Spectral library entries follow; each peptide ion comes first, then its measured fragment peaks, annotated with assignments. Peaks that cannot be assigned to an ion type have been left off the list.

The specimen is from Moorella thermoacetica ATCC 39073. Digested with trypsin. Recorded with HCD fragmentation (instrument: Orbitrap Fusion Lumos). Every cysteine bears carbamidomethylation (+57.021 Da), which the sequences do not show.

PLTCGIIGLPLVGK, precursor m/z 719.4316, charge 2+
mz:129.10 | rel:39 | ann:y(1)-H2O
mz:130.09 | rel:16 | ann:y(1)-NH3
mz:147.11 | rel:28 | ann:y(1)
mz:183.15 | rel:90 | ann:a(2)
mz:186.12 | rel:19 | ann:y(2)-H2O
mz:187.11 | rel:15 | ann:y(2)-NH3
mz:187.14 | rel:15 | ann:int(LT-CO)
mz:197.13 | rel:17 | ann:int(LT-H2O)
mz:204.14 | rel:50 | ann:y(2)
mz:211.14 | rel:71 | ann:b(2)
mz:215.14 | rel:19 | ann:int(LT)
mz:268.17 | rel:14 | ann:int(GLP)
mz:284.20 | rel:15 | ann:a(3)
mz:294.18 | rel:17 | ann:b(3)-H2O
mz:303.20 | rel:31 | ann:y(3)
mz:310.21 | rel:13 | ann:int(PLV)
mz:312.19 | rel:28 | ann:b(3)
mz:331.14 | rel:12 | ann:int(CGI)
mz:432.20 | rel:15 | ann:int(LTCG)
mz:513.34 | rel:100 | ann:y(5)
mz:614.34 | rel:30 | ann:a(6)
mz:642.33 | rel:18 | ann:b(6)
mz:683.45 | rel:53 | ann:y(7)
mz:796.53 | rel:50 | ann:y(8)
mz:812.44 | rel:29 | ann:b(8)
mz:925.53 | rel:32 | ann:b(9)
mz:966.65 | rel:26 | ann:y(10)
mz:1227.72 | rel:51 | ann:y(12)
Estimated confidence: 0.99